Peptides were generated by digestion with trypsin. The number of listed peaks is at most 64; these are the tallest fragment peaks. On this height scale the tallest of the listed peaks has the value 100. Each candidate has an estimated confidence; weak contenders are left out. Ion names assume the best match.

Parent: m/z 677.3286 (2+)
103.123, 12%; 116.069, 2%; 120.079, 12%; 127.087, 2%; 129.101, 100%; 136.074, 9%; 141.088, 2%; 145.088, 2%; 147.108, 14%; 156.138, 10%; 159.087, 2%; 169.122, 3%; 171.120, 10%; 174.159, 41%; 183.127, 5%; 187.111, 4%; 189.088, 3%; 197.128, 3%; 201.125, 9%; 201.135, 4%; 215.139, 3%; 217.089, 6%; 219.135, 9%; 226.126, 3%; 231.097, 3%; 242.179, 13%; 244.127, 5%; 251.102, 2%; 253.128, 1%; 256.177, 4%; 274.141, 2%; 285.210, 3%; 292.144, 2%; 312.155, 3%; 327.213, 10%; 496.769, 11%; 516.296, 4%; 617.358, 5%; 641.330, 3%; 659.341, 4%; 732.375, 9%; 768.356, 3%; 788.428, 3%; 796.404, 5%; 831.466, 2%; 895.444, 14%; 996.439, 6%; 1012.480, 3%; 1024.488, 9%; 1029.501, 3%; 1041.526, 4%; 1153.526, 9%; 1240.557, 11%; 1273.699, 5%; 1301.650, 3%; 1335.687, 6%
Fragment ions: y5 617.358 | y6 732.375 | y7 895.444 | y8 1024.488 | y9 1153.526 | y10 1240.557 | b2 201.125 | y1-H2O 129.101 | b3-H2O 312.155 | Imm-Y 136.074
Best match: LSEEYDEEVLK
Certainty: 0.85
Could also be: other [0.15]
Elemental formula: C59H92N12O24
Monoisotopic mass: 1352.6347 Da
Share of listed intensity explained: 40%
Backbone bonds with an ion: 6 of 10
Observed mass: 1352.643 Da
Residues whose order the peaks leave open: E7-K11